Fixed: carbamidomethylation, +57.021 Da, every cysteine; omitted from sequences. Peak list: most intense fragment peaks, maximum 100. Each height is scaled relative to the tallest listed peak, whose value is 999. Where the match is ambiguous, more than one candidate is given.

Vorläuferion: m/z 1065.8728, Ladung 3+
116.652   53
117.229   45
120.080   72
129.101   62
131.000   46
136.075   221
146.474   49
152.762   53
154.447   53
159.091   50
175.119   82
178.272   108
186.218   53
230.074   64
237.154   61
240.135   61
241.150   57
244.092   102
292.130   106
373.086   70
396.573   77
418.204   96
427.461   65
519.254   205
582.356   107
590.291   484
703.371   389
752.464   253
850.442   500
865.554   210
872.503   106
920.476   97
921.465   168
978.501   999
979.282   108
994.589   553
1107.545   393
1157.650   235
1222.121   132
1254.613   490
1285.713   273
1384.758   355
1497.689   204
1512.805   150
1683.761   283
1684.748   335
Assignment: KGPSVLGIIEYQVQGENEFEGAFIATNER [high]
Modified residues: none; Elemental formula: C142H219N37O47; Calculated mass: 3194.5884 Da; Error: +2.6 ppm; Observed mass: 3194.597 Da; Stretches of unproven order: K1-L6, G7-I8, G15-E16, N17-E18, N27-E28
Fragment matches:
| m/z | ion |
|---|---|
| 175.119 | y1 |
| 418.204 | y3 |
| 519.254 | y4 |
| 590.291 | y5 |
| 703.371 | y6 |
| 850.442 | y7 |
| 921.465 | y8 |
| 978.501 | y9 |
| 1107.545 | y10 |
| 1254.613 | y11 |
| 1497.689 | y13 |
| 1683.761 | y15 |
| 582.356 | b6 |
| 752.464 | b8 |
| 865.554 | b9 |
| 994.589 | b10 |
| 1157.650 | b11 |
| 1285.713 | b12 |
| 1384.758 | b13 |
| 244.092 | EN internal |
| 292.130 | YQ internal |
| 120.080 | immonium F |
| 136.075 | immonium Y |

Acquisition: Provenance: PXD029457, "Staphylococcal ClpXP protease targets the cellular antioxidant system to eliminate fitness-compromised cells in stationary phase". The sample was obtained from Staphylococcus aureus. Enzyme used for proteolysis: trypsin. Instrument of acquisition: Orbitrap Fusion Lumos.